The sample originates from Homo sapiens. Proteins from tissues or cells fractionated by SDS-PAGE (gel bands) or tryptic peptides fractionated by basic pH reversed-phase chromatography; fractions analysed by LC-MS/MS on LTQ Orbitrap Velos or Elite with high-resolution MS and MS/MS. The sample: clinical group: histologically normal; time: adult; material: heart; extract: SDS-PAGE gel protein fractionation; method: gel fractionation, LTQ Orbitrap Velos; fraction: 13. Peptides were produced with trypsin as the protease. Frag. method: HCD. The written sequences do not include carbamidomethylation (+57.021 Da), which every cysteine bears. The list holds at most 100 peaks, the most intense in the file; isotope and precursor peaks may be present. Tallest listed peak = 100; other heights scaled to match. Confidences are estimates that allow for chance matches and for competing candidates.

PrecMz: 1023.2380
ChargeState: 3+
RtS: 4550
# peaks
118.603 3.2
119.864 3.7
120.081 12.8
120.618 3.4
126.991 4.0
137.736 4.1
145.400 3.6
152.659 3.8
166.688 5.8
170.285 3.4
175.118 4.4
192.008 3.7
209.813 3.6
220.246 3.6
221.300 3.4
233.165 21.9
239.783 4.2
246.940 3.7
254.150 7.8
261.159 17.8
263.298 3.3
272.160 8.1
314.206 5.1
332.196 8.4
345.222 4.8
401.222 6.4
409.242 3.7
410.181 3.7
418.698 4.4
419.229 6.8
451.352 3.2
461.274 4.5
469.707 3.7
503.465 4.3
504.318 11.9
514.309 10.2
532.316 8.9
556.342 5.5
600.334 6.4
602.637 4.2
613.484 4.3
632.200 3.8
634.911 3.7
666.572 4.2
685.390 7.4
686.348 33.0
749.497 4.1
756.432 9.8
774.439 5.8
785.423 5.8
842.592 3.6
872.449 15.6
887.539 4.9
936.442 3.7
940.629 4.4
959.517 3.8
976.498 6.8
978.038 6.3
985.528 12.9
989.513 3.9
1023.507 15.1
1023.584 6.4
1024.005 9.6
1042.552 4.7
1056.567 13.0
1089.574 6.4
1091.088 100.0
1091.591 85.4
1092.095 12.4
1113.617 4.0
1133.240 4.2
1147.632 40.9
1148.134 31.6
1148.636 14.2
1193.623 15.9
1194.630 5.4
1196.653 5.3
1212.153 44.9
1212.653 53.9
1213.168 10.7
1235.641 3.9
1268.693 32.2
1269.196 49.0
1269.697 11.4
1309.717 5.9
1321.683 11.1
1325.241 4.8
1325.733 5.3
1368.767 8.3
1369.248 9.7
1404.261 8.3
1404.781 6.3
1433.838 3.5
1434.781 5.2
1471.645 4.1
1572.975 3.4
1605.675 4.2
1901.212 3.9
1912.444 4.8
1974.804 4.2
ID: FLASLLELPEFLLFLQHAISVPEDVAR 0.99
Chemical formula: C146H227N33O39
Theoretical neutral mass: 3066.6794 Da
Cleavages seen: 19 of 26
Source protein: Thyroglobulin (TG, P01266)
Location: 567-593
Measured neutral mass: 3066.692 Da
Peak identities:
* 120.08 = immonium F
* 175.12 = y1
* 233.17 = a2
* 254.15 = int(LAS-H2O)
* 261.16 = b2
* 272.16 = int(LAS)
* 314.21 = int(SLL)
* 332.20 = b3
* 345.22 = y3
* 401.22 = b4-H2O
* 419.23 = b4
* 504.32 = a5
* 514.31 = b5-H2O
* 532.32 = b5
* 600.33 = int(PEFLL)
* 686.35 = y6
* 756.43 = b7-H2O
* 774.44 = b7
* 785.42 = y7
* 872.45 = y8
* 978.04 = y17++
* 985.53 = y9
* 1042.55 = y18++
* 1056.57 = y10
* 1091.09 = y19++
* 1091.59 = y19++ iso1
* 1092.10 = y19++ iso2
* 1113.62 = b10
* 1147.63 = y20++
* 1148.13 = y20++ iso1
* 1148.64 = y20++ iso2
* 1193.62 = y11
* 1194.63 = y11 iso1
* 1212.15 = y21++
* 1212.65 = y21++ iso1
* 1268.69 = y22++
* 1269.20 = y22++ iso1
* 1269.70 = y22++ iso2
* 1321.68 = y12
* 1325.24 = y23++
* 1325.73 = y23++ iso1
* 1368.77 = y24++
* 1404.26 = y25++
* 1434.78 = y13